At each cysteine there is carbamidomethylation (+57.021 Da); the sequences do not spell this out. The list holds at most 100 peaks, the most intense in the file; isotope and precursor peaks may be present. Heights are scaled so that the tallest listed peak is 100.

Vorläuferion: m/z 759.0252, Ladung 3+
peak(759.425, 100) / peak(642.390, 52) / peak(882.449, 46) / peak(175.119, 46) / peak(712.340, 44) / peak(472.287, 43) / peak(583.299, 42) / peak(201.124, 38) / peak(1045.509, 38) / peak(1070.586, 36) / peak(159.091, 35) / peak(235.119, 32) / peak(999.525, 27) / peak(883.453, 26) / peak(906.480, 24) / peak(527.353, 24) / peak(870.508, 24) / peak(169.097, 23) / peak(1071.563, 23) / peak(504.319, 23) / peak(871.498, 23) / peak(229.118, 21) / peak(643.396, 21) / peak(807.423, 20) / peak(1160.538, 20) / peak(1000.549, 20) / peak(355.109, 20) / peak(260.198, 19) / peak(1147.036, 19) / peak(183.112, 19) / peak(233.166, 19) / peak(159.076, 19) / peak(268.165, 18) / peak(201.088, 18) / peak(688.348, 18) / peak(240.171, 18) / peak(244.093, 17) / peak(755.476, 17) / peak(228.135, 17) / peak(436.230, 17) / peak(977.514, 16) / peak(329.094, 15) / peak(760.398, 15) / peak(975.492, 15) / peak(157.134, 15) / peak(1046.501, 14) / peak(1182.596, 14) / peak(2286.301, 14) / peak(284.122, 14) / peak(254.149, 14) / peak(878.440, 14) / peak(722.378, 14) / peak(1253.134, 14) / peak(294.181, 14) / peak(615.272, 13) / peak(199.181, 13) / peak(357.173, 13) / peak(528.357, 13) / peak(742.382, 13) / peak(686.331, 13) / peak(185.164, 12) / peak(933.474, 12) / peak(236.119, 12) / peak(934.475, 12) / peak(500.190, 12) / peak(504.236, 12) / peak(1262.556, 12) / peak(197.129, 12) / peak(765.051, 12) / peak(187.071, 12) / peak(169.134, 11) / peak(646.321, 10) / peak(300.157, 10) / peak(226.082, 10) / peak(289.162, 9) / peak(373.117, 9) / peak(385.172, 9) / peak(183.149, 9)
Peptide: LFQDVQPGETDYGLEFFNR
Probability correct: 99%
PTMs: none; Calculated mass: 2274.0593 Da; Mass error: -2.4 ppm; Intensity explained: 21%; Bond coverage: 8 of 18; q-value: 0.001
Ions assigned: 175.119 (y1) | 233.166 (a2) | 284.122 (int(PGE)) | 289.162 (y2) | 300.157 (int(GLE)) | 385.172 (int(PGET)) | 436.230 (y3) | 583.299 (y4) | 712.340 (y5) | 882.449 (y7) | 883.453 (y7 M+1) | 1045.509 (y8) | 1160.538 (y9)

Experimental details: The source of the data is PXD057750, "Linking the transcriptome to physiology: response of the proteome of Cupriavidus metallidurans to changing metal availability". Organism(s): Cupriavidus metallidurans CH34. The sample: medium: Tris-buffered mineral salt medium with sodium gluconate. Enzymatic digestion was performed using trypsin. The fragmentation method was HCD, and the measurements were made on Orbitrap Exploris 480.